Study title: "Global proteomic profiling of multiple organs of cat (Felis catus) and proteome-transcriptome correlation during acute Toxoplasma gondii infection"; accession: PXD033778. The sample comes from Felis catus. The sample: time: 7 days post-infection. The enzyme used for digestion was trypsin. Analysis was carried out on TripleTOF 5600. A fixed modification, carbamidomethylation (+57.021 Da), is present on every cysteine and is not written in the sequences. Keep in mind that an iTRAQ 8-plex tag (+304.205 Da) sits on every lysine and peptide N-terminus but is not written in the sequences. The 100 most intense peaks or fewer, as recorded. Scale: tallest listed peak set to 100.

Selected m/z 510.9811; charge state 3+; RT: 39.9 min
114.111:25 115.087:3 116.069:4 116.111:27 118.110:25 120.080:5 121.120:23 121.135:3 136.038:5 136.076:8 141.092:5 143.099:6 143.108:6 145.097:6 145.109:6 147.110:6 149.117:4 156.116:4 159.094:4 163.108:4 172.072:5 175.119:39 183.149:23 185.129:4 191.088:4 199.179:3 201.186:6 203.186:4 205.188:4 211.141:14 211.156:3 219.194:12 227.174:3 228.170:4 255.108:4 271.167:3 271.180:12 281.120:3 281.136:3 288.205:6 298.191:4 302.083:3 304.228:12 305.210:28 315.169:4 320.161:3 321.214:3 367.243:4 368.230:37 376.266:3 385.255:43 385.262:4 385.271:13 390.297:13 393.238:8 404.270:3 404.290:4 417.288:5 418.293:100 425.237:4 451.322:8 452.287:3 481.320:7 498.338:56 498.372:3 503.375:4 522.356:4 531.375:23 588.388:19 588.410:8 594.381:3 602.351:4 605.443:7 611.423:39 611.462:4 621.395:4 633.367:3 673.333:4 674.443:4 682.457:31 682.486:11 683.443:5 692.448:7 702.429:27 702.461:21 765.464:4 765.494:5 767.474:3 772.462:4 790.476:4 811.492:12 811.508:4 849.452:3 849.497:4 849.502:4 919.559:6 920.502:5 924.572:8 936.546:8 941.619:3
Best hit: LIGNM[+15.9949]ALLPIR, 0.99
Modified residues: oxidation on M5; Molecular formula: C62[13C]7H123N18[15N]O17S; Monoisotopic mass: 1529.9270 Da; Backbone bonds with an ion: 9 of 10; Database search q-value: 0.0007; Order not fixed by the main ion series: N4-M5
Explained peaks: 114.111 reporter ion, 116.111 reporter ion, 118.110 reporter ion, 121.120 reporter ion, 172.072 int(GN), 175.119 y1, 183.149 int(LP-CO), 185.129 int(AL), 199.179 int(LL-CO), 211.141 int(LP), 227.174 int(LL), 271.180 y2-NH3, 288.205 y2, 305.210 tag ion, 367.243 y3-H2O, 368.230 y3-NH3, 385.255 y3, 390.297 a1, 418.293 b1, 481.320 y4-NH3, 498.338 y4, 503.375 a2, 531.375 b2, 588.410 b3, 611.423 y5, 682.457 y6, 765.494 y7-CH4SO, 849.497 b5, 920.502 b6